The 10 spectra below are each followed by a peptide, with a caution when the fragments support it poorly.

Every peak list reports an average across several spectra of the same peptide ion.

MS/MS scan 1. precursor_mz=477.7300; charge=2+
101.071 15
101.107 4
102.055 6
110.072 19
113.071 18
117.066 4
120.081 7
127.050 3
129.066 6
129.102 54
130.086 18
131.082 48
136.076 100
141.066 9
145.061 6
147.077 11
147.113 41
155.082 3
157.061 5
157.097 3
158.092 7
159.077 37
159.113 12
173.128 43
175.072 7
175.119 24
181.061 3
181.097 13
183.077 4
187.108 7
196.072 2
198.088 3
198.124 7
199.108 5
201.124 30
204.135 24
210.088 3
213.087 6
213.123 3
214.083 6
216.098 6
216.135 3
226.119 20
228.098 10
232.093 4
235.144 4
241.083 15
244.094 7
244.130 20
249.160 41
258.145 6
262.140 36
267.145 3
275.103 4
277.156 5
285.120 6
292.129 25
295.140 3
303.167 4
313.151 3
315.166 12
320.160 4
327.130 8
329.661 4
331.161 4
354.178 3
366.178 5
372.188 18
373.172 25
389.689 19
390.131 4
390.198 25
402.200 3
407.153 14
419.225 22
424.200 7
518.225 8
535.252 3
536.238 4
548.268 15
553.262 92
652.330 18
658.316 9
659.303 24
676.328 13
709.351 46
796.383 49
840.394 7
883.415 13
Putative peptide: ASSGVYQDK (99%)
Monoisotopic mass: 953.4454 Da | Protein: Molybdopterin adenylyltransferase (mog, P0AF03)
Assigned peaks: Imm-Y at 136.076, y4 at 553.262, y1-H2O at 129.102, y7 at 796.383, a2 at 131.082, y6 at 709.351, y1 at 147.113, b2 at 159.077, y2 at 262.140, y3 at 390.198, YQ internal at 292.129, y3-NH3 at 373.172, y2-H2O at 244.130, y7-H2O(2+) at 389.689, y5 at 652.330, y1-NH3 at 130.086, y3-H2O at 372.188, Imm-Q at 101.071, YQD internal at 407.153, y8 at 883.415, SS-CO internal at 147.077, b3-H2O at 228.098, b2-H2O at 141.066, SS internal at 175.072, QD internal at 244.094, SG internal at 145.061, b4-H2O at 285.120, QD-CO internal at 216.098, SSG-H2O internal at 214.083, SS-H2O internal at 157.061, GVY internal at 320.160, SG-CO internal at 117.066, SSGV internal at 331.161, y4-NH3 at 536.238, Imm-K at 101.107, SSG internal at 232.093, GV internal at 157.097, y4-H2O at 535.252, b5 at 402.200, SG-H2O internal at 127.050

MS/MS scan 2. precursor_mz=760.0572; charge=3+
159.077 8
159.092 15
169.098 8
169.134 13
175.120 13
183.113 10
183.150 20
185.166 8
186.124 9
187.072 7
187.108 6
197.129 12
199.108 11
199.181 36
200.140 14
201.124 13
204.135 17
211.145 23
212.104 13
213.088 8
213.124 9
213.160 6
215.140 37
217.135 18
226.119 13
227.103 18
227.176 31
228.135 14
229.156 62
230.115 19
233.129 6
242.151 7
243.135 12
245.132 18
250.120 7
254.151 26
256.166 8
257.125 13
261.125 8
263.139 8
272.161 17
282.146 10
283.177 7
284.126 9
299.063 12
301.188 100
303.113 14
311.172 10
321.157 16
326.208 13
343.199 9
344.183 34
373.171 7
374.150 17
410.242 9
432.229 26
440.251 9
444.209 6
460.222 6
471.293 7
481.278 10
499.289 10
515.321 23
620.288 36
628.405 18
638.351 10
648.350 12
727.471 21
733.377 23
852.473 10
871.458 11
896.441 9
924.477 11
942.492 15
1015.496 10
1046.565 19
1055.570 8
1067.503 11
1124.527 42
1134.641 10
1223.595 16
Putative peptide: ASLAGVSGLDALVGGNYIGMMPGK (99%)
Monoisotopic mass: 2277.1497 Da | Protein: Lipophilic envelope-spanning tunnel protein B (letB, P76272)
Assigned peaks: y3 at 301.188, y11 at 1124.527, y6 at 620.288, b3-H2O at 254.151, y4 at 432.229, y7 at 733.377, b3 at 272.161, y2 at 204.135, y12 at 1223.595, b11 at 942.492, AGV internal at 228.135, b10 at 871.458, b11-H2O at 924.477, y10 at 1067.503, b6-H2O at 481.278, b6 at 499.289, y2-H2O at 186.124, b4 at 343.199, y8 at 896.441, b12 at 1055.570, b2 at 159.077, y3-H2O at 283.177, LAG internal at 242.151, SGLD internal at 373.171, a6 at 471.293, y2-NH3 at 187.108

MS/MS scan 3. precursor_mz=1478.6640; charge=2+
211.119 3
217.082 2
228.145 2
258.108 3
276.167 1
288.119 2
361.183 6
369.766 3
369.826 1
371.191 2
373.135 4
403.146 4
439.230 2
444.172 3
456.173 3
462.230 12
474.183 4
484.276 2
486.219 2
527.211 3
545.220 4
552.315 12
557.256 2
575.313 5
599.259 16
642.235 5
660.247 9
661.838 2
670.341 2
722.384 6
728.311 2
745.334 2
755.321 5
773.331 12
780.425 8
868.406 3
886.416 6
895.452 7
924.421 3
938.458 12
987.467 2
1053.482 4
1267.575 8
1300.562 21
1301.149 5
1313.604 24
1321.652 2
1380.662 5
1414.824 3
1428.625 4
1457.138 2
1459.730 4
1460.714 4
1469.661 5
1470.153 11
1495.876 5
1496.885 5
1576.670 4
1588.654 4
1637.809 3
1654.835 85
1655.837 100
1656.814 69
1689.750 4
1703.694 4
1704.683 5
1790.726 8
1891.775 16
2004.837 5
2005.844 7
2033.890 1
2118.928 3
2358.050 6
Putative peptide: ARPYSGYENFDFEIPVGGGVSDC(cam)YTR (90%)
Monoisotopic mass: 2955.3134 Da | Protein: NADH-quinone oxidoreductase subunit C/D (nuoC, P33599)
Assigned peaks: b11 at 1300.562, y4 at 599.259, parent-NH3(2+) at 1470.153, y12 at 1267.575, b22 at 2358.050, parent-H2O(2+) at 1469.661, y13 at 1380.662, b13 at 1576.670, b14 at 1689.750, b8 at 924.421, b2-NH3 at 211.119, b2 at 228.145, y3 at 439.230, y2 at 276.167

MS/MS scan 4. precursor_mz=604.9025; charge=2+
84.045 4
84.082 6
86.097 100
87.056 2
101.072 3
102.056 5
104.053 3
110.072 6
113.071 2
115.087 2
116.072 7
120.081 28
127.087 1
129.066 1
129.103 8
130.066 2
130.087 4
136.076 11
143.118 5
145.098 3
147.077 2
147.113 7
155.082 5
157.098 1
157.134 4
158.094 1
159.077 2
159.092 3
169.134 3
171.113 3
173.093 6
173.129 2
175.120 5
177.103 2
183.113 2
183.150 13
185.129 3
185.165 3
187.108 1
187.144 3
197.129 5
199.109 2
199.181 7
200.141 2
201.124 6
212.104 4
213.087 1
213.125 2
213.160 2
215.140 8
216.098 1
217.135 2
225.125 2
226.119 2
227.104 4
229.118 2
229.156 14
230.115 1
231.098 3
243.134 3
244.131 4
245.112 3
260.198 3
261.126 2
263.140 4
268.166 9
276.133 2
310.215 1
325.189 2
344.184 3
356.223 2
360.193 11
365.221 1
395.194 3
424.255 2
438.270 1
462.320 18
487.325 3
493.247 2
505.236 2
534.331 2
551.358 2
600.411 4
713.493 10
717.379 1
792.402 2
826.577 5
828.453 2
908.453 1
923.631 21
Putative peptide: ATIPLLINLLK (99%)
Monoisotopic mass: 1207.7904 Da | Protein: Protein YibA (yibA, P0ADK6)
Assigned peaks: Imm-L/I at 86.097, y8 at 923.631, y8(2+) at 462.320, y6 at 713.493, b3-H2O at 268.166, TI internal at 215.140, y1-H2O at 129.103, y1 at 147.113, Imm-K-NH3 at 84.082, b2 at 173.093, TI-H2O internal at 197.129, y7 at 826.577, b2-H2O at 155.082, y1-NH3 at 130.087, y5 at 600.411, y4 at 487.325, TI-CO internal at 187.144, a2 at 145.098, y2 at 260.198, PLLIN internal at 551.358, Imm-N at 87.056, b4-H2O at 365.221

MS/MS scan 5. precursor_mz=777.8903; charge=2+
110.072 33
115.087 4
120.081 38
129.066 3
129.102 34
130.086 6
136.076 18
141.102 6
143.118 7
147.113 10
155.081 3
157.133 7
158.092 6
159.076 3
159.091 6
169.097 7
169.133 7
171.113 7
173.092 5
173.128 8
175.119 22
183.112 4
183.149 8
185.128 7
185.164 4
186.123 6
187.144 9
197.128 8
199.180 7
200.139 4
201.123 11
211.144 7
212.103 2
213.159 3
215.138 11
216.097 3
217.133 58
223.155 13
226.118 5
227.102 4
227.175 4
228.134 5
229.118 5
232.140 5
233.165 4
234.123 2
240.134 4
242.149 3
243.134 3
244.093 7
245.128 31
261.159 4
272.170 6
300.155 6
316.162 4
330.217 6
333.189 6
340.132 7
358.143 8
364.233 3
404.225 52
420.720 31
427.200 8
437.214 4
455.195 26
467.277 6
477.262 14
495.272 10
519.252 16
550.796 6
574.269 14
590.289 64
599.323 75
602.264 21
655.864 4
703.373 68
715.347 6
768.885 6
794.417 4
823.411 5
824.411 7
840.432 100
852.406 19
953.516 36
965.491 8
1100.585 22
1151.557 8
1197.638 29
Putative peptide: C(pyrocam)TLPFLHIADATGR (99%)
Monoisotopic mass: 1553.7660 Da | Protein: Broad specificity amino-acid racemase YgeA (ygeA, P03813)
Assigned peaks: y8 at 840.432, y11(2+) at 599.323, y7 at 703.373, y6 at 590.289, PF-CO internal at 217.133, y4 at 404.225, Imm-F at 120.081, y9 at 953.516, Imm-H at 110.072, PF internal at 245.128, y8(2+) at 420.720, y11 at 1197.638, b4 at 455.195, y1 at 175.119, y10 at 1100.585, b5 at 602.264, b7 at 852.406, y5 at 519.252, y9(2+) at 477.262, a5 at 574.269, TL internal at 215.138, PFLH internal at 495.272, TL-CO internal at 187.144, TL-H2O internal at 197.128, LP-CO internal at 183.149, b3 at 358.143, b10 at 1151.557, a4 at 427.200, b8 at 965.491, IA-CO internal at 157.133, b3-H2O at 340.132, a7 at 824.411, LP internal at 211.144, IA internal at 185.128, y3 at 333.189, y1-NH3 at 158.092, b6 at 715.347, parent-H2O(2+) at 768.885, IAD internal at 300.155, y10(2+) at 550.796, y2 at 232.140, AT internal at 173.092, y8-NH3 at 823.411, y12(2+) at 655.864, FL internal at 261.159, FL-CO internal at 233.165, HIAD internal at 437.214, y3-NH3 at 316.162, TG internal at 159.076, LHI internal at 364.233, AT-H2O internal at 155.081

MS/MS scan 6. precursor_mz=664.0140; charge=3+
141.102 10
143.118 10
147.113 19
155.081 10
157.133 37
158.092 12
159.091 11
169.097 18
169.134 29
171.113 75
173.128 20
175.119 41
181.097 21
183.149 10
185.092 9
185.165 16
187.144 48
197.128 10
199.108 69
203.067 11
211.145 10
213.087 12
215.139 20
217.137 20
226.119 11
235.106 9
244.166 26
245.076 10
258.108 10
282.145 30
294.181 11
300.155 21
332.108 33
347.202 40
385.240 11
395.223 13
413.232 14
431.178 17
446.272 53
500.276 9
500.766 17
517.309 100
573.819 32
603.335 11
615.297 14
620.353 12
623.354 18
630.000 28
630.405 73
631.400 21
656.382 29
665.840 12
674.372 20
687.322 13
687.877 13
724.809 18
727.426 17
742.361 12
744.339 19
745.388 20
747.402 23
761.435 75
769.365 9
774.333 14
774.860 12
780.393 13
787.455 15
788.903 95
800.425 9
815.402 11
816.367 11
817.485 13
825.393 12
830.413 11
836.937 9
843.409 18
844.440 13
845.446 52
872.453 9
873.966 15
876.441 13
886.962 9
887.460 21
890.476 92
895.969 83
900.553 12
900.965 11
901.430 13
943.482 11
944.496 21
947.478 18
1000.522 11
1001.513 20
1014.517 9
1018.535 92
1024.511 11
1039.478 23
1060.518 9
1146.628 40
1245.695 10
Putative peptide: ASASLVLAGC(cam)IAEGTTVVDR (60%)
Assigned peaks: y1 at 175.119, y7 at 747.402, y9 at 947.478, y8 at 876.441, y1-NH3 at 158.092, y13-H2O(2+) at 665.840, y17-NH3(2+) at 872.453

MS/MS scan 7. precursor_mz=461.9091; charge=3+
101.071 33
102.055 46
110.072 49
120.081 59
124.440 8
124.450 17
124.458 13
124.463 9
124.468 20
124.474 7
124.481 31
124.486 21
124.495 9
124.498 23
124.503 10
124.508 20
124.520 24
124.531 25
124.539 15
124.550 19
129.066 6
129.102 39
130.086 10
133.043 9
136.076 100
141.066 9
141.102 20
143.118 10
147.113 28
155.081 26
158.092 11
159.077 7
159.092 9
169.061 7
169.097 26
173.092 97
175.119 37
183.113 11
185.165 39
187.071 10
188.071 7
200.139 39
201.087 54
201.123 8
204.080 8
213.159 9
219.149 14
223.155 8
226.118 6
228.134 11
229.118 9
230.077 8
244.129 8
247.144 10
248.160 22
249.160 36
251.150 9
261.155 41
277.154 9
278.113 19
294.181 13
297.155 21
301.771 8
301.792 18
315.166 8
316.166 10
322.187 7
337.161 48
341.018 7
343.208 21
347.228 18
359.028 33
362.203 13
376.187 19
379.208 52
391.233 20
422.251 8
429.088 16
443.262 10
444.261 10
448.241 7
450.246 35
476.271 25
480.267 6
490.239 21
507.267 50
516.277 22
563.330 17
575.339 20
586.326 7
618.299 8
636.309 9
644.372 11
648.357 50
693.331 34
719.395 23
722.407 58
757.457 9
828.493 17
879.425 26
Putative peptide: AQHILQGEQGFR (99%)
Monoisotopic mass: 1382.7055 Da | Protein: DNA polymerase II (polB, P21189)
Assigned peaks: Imm-F at 120.081, y3 at 379.208, y4 at 507.267, Imm-H at 110.072, b3 at 337.161, Imm-E at 102.055, y1 at 175.119, b4 at 450.246, y6 at 693.331, Imm-Q at 101.071, y4-NH3 at 490.239, b5 at 563.330, y1-NH3 at 158.092, y5 at 636.309, a4 at 422.251, y5-H2O at 618.299, y2 at 322.187

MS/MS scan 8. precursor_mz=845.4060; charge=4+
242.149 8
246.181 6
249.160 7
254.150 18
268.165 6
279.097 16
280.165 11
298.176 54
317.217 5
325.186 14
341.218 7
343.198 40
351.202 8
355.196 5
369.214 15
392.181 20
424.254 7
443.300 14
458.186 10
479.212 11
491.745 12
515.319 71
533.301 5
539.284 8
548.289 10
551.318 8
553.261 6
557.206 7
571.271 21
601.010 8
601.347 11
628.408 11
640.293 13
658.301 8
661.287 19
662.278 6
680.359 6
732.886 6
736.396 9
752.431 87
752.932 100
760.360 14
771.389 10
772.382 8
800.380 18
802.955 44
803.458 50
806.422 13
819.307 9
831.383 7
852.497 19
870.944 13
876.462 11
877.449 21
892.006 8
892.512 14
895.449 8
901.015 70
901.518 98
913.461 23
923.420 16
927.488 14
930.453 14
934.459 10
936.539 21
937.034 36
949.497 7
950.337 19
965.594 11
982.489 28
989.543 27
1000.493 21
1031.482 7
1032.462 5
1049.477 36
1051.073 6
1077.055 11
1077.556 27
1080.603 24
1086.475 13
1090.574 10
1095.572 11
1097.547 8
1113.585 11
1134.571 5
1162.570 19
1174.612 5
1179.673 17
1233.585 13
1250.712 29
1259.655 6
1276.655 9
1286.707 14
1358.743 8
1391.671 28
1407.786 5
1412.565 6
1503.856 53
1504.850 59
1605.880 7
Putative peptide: C(cam)SDHTAFMYLGELIEFSNTDDLFTKPAKK (90%)
Monoisotopic mass: 3377.5948 Da | Protein: Phosphate import ATP-binding protein PstB (pstB, P0AAH0)
Assigned peaks: y9-H2O(2+) at 515.319, b18-H2O(2+) at 1049.477, y19(2+) M+1 at 1077.556, b8 at 950.337, y16(2+) at 927.488, y4 at 443.300, y14(2+) at 806.422, y15(2+) at 870.944, y19(2+) at 1077.055, b7 at 819.307, b9(2+) at 557.206, b12 at 1412.565, y13(2+) at 732.886, y12-H2O(2+) at 680.359

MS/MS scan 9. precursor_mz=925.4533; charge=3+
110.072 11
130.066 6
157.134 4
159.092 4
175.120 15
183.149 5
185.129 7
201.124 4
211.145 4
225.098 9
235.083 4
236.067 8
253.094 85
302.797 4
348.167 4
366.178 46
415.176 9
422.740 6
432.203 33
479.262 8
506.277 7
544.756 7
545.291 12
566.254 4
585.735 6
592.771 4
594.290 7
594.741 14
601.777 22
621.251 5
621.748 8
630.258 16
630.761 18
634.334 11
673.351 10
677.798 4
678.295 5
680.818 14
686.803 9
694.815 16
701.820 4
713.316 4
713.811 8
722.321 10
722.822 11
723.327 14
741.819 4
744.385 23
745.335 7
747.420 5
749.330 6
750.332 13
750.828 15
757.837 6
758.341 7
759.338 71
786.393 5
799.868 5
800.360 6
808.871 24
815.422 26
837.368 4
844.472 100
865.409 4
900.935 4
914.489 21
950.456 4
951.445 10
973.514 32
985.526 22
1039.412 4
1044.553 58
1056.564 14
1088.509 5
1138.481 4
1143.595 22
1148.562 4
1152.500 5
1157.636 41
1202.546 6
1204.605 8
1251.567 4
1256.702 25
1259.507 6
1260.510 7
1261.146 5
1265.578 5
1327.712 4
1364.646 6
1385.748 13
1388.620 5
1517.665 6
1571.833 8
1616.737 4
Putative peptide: DHLLDELDHN(deam)WEVLAEPIQTVMR (99%)
Monoisotopic mass: 2773.3381 Da | Protein: Adenylosuccinate lyase (purB, P0AB89)
Assigned peaks: y7 at 844.472, b2 at 253.094, y9 at 1044.553, b3 at 366.178, y10 at 1157.636, y8 at 973.514, y11 at 1256.702, y1 at 175.120, b12-H2O(2+) at 750.828, b6 at 723.327, y12 at 1385.748, y5 at 634.334, Imm-H at 110.072, b8 at 951.445, a2 at 225.098, b4 at 479.262, y13 at 1571.833, LA internal at 185.129, b5 at 594.290, y4 at 506.277, b9(2+) at 544.756, y7(2+) at 422.740, b13-H2O(2+) at 800.360, PI-CO internal at 183.149, b9 at 1088.509, y6 at 747.420, b2-H2O at 235.083, b3-H2O at 348.167, y19(2+) at 1148.562, PI internal at 211.145, Imm-W at 159.092, TV internal at 201.124, LA-CO internal at 157.134

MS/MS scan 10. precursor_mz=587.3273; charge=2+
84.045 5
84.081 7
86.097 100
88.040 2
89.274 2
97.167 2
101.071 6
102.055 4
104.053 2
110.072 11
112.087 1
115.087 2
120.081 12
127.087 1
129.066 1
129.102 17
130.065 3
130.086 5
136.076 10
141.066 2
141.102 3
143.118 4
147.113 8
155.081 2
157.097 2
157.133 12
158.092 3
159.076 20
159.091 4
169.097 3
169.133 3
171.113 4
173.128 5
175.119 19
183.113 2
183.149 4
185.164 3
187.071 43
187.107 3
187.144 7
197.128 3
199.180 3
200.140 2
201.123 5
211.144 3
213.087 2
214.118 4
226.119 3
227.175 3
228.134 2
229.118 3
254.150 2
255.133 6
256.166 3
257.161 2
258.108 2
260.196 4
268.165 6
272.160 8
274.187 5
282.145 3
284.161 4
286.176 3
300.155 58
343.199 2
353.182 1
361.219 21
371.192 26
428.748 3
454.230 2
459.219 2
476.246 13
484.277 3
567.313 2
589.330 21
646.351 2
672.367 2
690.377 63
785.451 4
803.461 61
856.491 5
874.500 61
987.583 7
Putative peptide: DALALTLDSVR (99%)
Monoisotopic mass: 1172.6401 Da | Protein: Iron-sulfur cluster assembly protein SufD (sufD, P77689)
Assigned peaks: Imm-L/I at 86.097, y6 at 690.377, y8 at 874.500, y7 at 803.461, b3 at 300.155, b2 at 187.071, b4 at 371.192, y3 at 361.219, y5 at 589.330, a2 at 159.076, y1 at 175.119, y4 at 476.246, a3 at 272.160, y9 at 987.583, ALT-H2O internal at 268.165, y8-H2O at 856.491, y2 at 274.187, LD-CO internal at 201.123, y7-H2O at 785.451, LD internal at 229.118, SV-H2O internal at 169.097, y1-NH3 at 158.092, ALA internal at 256.166, b5 at 484.277, SV internal at 187.107, b3-H2O at 282.145, ALT internal at 286.176, y8-H2O(2+) at 428.748, b6-H2O at 567.313, a4 at 343.199, a1 at 88.040, y6-H2O at 672.367, y4-NH3 at 459.219, y2-NH3 at 257.161, Imm-R-NH3 at 112.087, b4-H2O at 353.182

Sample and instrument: The sample was sourced from Escherichia coli. Fragmentation type: HCD.